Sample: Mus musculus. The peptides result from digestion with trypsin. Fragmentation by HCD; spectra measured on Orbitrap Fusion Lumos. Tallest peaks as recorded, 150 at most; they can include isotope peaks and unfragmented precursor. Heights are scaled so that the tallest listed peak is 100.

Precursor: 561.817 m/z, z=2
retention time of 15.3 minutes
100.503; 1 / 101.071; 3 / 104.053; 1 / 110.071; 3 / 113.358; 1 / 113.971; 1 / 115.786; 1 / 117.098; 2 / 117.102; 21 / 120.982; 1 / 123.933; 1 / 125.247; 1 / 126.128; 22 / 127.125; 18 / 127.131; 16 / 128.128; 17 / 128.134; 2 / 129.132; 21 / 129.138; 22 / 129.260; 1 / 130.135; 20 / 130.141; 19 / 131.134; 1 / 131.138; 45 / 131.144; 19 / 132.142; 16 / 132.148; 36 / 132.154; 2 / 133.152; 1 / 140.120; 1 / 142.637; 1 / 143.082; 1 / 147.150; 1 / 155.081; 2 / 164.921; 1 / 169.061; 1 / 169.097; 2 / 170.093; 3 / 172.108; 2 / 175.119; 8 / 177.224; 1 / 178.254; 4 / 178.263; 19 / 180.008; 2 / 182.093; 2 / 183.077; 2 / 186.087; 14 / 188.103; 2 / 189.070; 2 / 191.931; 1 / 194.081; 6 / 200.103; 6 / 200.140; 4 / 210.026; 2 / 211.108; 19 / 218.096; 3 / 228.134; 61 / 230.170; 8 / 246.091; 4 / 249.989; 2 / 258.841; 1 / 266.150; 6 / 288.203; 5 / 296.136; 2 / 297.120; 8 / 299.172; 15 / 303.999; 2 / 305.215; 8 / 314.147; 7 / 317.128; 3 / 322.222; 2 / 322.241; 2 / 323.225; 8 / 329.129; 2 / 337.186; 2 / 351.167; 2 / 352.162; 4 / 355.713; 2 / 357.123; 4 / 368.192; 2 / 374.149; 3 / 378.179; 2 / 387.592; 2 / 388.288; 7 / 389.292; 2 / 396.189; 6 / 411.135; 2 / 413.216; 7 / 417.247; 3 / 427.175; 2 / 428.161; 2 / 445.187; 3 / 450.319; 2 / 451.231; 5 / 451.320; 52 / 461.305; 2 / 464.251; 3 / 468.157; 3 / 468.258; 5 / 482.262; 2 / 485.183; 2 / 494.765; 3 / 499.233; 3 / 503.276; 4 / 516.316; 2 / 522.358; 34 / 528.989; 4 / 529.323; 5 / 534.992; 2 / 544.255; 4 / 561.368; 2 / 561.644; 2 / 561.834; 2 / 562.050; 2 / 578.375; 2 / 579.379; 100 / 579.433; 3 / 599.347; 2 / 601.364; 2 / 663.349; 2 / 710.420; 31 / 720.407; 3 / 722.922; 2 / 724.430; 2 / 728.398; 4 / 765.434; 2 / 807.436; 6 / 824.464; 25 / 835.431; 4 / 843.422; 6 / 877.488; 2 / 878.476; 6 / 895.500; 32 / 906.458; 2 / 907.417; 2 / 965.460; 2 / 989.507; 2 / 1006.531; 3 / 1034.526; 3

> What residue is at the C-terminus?
Lysine (K)

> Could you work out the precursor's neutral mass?
Taking the proton mass 1.00728 off the m/z and then multiplying by 2 gives 1121.619 Da.

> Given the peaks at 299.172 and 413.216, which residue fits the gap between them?
Subtraction gives 114.044, which matches the residue mass of asparagine (N) (114.043).

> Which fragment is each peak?
451.320,y1
522.358,y2
579.379,y3
710.420,y4
355.713,y4++
824.464,y5
895.500,y6
228.134,b2
299.172,b3
413.216,b4
544.255,b5
561.368,y3-H2O
807.436,y5-NH3
878.476,y6-NH3
1006.531,y7-NH3
211.108,b2-NH3
396.189,b4-NH3
200.140,a2
172.108,internal QA-CO
186.087,internal AN
189.070,internal MG
200.103,internal QA
218.096,internal NM-CO
246.091,internal NM
314.147,internal QAN
317.128,internal ANM
374.149,internal ANMG
445.187,internal QANM
101.071,immonium Q
104.053,immonium M
305.215,cleaved tag
126.128,reporter ion
127.125,reporter ion
127.131,reporter ion
128.128,reporter ion
128.134,reporter ion
129.132,reporter ion
129.138,reporter ion
130.135,reporter ion
130.141,reporter ion
131.134,reporter ion
131.138,reporter ion
131.144,reporter ion
132.142,reporter ion
132.148,reporter ion
132.154,reporter ion
133.152,reporter ion

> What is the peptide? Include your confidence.
VQANMGAK[TMTpro] (confidence 0.99)

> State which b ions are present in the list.
b2, b3, b4 and b5.

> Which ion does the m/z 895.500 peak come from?
m/z 895.500 is identified as y6, representing the last 6 residues (ANMGAK), charge 1+.

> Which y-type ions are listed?
y1, y2, y3, y4, y5 and y6.